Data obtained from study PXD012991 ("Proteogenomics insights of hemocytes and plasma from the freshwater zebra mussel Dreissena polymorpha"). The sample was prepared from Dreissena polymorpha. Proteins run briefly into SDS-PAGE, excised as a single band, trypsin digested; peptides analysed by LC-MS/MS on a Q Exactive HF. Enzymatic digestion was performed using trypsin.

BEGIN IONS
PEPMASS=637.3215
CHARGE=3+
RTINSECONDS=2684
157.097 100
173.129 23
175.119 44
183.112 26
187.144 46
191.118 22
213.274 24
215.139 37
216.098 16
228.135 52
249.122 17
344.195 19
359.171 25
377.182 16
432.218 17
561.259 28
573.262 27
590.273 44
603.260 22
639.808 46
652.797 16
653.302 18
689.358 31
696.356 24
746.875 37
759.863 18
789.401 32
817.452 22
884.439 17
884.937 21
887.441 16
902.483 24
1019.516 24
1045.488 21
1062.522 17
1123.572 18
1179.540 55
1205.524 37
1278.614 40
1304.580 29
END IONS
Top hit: not identified